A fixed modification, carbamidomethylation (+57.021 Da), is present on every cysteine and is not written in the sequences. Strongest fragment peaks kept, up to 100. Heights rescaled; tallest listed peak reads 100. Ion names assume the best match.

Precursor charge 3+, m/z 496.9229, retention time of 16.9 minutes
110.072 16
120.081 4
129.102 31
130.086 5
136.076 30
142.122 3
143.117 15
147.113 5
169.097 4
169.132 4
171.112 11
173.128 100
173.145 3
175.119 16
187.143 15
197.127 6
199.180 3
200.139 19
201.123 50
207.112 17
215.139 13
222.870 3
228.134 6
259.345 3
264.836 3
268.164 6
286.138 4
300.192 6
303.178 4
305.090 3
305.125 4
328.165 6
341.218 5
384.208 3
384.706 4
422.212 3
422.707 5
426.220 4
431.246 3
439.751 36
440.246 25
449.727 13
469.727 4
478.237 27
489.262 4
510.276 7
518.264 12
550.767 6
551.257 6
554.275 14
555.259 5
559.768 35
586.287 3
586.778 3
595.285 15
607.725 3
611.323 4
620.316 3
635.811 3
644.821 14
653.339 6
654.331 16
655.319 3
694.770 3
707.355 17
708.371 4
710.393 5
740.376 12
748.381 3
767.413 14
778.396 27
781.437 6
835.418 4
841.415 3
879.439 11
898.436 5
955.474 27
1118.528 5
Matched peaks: [(175.119, "y1"), (303.178, "y2"), (554.275, "y4"), (653.339, "y5"), (740.376, "y6"), (841.415, "y7"), (898.436, "y8"), (449.727, "y8++"), (955.474, "y9"), (478.237, "y9++"), (1118.528, "y10"), (559.768, "y10++"), (595.285, "y11++"), (644.821, "y12++"), (201.123, "b2"), (300.192, "b3"), (469.727, "y9-NH3++"), (550.767, "y10-H2O++"), (551.257, "y10-NH3++"), (586.287, "y11-H2O++"), (586.778, "y11-NH3++"), (635.811, "y12-H2O++"), (173.128, "a2"), (143.117, "int(VA-CO)"), (171.112, "int(VA)"), (110.072, "H immonium"), (136.076, "Y immonium")]
Rank 1: TVVAYGGTSVNHQR, probability 99%
Molecular formula: C63H101N21O21
Bonds covered: 11 of 13
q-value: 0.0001
Source protein: RNA helicase (PSYICH_LOCUS15060, A0A9P0D6S9)
Protein's organism: Psylliodes chrysocephalus
Measured neutral mass: 1487.747 Da

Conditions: Taxonomy: Psylliodes chrysocephalus. Sample details: material: whole body, adult females (pool of 4). The digestion used trypsin. Fragmentation was carried out by HCD, with Q Exactive as the instrument.